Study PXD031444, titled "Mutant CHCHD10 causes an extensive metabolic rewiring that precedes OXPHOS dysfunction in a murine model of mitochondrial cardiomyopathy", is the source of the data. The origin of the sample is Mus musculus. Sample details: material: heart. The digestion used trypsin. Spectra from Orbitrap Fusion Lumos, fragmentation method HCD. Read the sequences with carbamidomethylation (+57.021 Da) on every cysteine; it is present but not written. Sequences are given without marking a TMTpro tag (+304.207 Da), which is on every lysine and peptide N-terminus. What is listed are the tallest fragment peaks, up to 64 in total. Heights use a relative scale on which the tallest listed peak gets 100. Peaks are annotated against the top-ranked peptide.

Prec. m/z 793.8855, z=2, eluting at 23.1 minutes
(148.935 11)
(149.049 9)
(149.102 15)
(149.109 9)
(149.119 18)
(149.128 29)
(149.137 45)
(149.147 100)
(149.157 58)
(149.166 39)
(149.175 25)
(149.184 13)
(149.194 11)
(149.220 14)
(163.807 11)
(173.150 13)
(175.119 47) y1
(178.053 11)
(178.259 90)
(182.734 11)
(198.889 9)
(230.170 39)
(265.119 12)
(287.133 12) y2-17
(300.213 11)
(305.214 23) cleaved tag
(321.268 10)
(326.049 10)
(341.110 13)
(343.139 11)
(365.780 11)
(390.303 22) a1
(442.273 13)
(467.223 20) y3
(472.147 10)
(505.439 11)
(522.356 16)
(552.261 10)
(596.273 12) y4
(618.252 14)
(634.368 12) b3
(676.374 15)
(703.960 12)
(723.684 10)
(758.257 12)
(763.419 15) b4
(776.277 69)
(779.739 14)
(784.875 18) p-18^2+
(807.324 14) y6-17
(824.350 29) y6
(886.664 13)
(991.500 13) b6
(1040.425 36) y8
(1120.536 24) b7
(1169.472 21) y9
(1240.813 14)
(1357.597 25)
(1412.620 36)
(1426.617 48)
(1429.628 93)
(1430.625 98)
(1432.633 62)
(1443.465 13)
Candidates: {"LESENNEYER": "near certain"}
Modified residues: only the fixed ones; Chemical formula: C60[13C]7H104N16[15N]2O26; Calculated mass: 1585.7545 Da; Matched intensity: 20%; Bond coverage: 7 of 9; Protein: Pre-mRNA-processing factor 6 (Prpf6, Q91YR7); Taxon: Mus musculus; Measured neutral mass: 1585.756 Da; Residues the ladder does not order: Y8-E9